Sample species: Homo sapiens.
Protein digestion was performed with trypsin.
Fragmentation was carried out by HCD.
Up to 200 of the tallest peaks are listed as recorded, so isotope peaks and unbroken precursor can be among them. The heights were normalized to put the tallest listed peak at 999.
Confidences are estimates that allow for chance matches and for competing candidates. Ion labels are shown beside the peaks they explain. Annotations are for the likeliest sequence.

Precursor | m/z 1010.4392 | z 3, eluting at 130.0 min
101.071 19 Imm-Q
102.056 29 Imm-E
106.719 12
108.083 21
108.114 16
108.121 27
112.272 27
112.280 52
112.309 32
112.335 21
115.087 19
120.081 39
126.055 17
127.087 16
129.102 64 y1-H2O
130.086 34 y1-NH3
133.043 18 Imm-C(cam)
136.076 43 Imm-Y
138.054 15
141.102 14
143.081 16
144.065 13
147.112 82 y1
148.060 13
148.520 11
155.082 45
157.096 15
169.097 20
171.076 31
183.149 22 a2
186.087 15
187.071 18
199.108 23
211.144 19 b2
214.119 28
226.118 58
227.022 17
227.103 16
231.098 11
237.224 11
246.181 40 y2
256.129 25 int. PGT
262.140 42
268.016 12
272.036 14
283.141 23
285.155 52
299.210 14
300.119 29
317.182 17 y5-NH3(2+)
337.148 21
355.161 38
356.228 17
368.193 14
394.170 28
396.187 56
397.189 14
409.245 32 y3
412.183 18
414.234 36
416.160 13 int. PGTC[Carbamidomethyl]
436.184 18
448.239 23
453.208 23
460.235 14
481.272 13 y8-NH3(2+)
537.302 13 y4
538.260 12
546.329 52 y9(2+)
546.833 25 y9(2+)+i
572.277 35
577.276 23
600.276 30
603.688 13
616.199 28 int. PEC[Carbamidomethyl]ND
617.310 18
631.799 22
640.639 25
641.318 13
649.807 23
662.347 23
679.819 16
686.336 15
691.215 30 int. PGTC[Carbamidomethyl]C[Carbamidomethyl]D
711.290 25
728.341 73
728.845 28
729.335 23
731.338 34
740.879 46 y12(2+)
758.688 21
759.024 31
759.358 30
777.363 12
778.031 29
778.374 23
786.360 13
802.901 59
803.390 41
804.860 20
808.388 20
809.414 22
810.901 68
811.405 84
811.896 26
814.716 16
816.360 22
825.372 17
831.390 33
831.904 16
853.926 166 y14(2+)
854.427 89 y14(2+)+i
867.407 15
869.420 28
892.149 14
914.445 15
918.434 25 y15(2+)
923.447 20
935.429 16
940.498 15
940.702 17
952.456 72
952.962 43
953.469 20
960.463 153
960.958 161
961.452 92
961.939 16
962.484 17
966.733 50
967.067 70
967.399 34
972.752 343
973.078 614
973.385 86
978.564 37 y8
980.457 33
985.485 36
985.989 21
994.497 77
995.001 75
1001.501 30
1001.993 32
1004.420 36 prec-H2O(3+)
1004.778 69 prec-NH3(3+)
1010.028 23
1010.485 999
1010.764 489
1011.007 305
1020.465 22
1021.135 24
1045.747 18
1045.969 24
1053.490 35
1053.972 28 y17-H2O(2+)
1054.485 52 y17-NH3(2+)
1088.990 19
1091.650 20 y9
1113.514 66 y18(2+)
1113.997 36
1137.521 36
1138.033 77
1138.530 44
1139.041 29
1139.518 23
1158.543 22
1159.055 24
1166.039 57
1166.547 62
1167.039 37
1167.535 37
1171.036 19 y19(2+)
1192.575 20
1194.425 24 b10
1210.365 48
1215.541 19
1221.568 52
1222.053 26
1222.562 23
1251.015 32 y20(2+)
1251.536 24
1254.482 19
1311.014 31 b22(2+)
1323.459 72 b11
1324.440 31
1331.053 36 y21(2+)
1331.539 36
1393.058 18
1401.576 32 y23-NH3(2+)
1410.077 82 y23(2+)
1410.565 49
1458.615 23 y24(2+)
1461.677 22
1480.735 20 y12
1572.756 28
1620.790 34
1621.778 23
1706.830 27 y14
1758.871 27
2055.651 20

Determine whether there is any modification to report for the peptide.
Yes - carbamidomethylation on C5, carbamidomethylation on C6, carbamidomethylation on C9 and carbamidomethylation on C14.

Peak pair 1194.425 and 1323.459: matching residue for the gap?
A difference of 129.034 is observed; it matches glutamate (E), residue mass 129.043.

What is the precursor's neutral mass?
It is 3028.296 Da, since (m/z − 1.00728) × 3 gives that value.

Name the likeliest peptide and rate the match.
IPGTC[Carbamidomethyl]C[Carbamidomethyl]DTC[Carbamidomethyl]EEPEC[Carbamidomethyl]NDITARLQYVK
Probability: 99%